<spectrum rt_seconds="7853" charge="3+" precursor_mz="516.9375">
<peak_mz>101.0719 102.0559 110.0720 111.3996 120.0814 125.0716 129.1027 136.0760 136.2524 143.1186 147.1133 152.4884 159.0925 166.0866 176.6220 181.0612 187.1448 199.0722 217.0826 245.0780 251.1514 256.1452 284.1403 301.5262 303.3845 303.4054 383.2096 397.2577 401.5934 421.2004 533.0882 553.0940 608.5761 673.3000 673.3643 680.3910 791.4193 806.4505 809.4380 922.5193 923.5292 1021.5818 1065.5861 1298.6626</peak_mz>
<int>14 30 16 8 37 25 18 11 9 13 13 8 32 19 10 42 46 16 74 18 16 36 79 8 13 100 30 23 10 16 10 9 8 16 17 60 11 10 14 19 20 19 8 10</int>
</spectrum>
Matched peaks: y1 at 147.1133, y3 at 397.2577, y5 at 680.3910, y6 at 809.4380, y7 at 922.5193, y8 at 1021.5818, b2 at 245.0780, y1-H2O at 129.1027, y6-H2O at 791.4193, a2 at 217.0826, internal PWV at 383.2096, internal PWH at 421.2004, imm. E at 102.0559, imm. H at 110.0720, imm. W at 159.0925, y7 isotope at 923.5292
Shortlist:
  DEPWVLEPWHIK: very strong, 99%
Modifications: none
Calculated mass: 1547.7773 Da
Explained intensity: 40%
Taxon: Drosophila melanogaster
Order not fixed by the main ion series: D1-E2, P3-W4, P8-W9, H10-I11

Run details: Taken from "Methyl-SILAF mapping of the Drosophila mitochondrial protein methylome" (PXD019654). Organism: Drosophila melanogaster. Proteins were digested with trypsin. Fragmentation type: HCD.